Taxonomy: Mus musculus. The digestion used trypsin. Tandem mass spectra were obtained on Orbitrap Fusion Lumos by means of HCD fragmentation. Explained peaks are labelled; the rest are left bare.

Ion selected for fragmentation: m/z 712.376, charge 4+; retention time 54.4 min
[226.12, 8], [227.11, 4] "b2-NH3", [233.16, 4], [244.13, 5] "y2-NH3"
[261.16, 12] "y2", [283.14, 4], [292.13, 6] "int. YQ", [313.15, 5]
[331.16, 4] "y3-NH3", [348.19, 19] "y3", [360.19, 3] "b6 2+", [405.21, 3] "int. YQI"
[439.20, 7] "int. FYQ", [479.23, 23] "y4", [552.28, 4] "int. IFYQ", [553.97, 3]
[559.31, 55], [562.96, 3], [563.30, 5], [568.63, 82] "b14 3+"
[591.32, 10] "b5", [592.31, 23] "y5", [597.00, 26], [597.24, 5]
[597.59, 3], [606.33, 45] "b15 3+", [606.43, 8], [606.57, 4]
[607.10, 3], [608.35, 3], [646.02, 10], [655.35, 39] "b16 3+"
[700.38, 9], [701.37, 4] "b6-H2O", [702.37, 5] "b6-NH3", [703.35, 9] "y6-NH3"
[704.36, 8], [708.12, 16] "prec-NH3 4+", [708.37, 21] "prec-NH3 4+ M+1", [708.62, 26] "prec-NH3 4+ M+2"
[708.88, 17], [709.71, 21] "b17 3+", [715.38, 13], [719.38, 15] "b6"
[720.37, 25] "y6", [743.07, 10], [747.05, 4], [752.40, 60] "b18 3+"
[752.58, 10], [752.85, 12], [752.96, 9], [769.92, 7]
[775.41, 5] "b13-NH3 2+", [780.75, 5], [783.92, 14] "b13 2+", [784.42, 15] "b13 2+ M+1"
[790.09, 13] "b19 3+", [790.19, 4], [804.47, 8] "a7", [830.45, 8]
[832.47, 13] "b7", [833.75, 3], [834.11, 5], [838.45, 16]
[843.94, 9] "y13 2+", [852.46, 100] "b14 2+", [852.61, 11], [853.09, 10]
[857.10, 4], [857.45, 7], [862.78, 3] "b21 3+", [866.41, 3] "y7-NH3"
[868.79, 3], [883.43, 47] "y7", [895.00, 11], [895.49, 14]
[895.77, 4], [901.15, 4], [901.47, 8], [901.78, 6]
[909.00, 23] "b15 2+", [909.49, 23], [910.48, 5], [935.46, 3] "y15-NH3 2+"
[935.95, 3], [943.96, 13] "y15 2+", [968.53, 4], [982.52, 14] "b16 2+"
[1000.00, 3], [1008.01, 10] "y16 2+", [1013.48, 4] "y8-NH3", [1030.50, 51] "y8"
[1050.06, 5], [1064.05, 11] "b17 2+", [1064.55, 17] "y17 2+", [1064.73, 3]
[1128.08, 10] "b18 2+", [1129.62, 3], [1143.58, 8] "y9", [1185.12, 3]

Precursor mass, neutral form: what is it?
First m/z − 1.00728, then × 4: 2845.475 Da.

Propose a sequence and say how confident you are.
SRVTFQLKAERSYHIFYQIMSNK
Conf.: 99%
Other possibilities: none close